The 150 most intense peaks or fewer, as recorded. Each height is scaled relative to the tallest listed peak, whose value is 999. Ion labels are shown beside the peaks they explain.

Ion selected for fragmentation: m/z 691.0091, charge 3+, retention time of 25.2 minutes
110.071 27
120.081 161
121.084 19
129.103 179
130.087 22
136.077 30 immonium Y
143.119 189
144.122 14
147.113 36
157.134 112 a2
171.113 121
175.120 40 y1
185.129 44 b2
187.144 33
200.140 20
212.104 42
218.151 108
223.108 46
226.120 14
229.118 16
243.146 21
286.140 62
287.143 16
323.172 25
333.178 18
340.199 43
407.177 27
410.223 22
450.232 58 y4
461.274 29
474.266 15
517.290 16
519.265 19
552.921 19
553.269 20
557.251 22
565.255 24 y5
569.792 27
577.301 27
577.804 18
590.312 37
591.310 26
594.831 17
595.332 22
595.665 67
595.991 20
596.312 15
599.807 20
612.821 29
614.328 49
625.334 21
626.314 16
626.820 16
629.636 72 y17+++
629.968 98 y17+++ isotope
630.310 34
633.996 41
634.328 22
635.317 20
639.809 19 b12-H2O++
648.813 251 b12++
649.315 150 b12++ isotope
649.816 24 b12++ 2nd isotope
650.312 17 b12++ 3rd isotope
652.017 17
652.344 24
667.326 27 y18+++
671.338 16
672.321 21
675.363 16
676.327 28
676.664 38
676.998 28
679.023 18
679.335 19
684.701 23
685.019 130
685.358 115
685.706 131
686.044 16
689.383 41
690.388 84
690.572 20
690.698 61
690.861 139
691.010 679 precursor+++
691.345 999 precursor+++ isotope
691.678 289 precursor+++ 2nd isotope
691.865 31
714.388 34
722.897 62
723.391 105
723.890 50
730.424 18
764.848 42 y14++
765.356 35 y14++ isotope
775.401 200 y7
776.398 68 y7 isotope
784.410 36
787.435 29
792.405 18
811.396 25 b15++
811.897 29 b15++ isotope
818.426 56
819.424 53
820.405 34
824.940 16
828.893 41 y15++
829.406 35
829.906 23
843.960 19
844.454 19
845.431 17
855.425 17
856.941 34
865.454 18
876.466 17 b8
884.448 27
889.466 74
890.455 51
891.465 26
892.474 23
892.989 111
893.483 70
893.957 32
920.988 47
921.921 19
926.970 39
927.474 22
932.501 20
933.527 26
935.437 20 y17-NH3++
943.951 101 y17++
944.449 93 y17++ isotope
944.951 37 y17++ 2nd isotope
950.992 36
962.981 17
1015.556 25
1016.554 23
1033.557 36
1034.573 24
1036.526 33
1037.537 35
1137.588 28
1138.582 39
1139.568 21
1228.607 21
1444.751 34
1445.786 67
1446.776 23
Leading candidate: AITEKGIYPAVDPLDSTSR with a calcium ion in place of two protons (+37.947 Da) (unlocalised) [0.40]

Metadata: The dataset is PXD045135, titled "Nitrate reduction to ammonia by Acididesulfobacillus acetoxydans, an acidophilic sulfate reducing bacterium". The sample was taken from Acididesulfobacillus acetoxydans. Sample details: strain: DSM 29876; material: cells; medium: anoxic basal medium with glycerol and yeast extract; time: mid-exponential phase; treatment: sulfate as electron acceptor (20 mM sulfate). Peptides were produced with trypsin as the protease. Data were collected with HCD fragmentation on Orbitrap Exploris 480.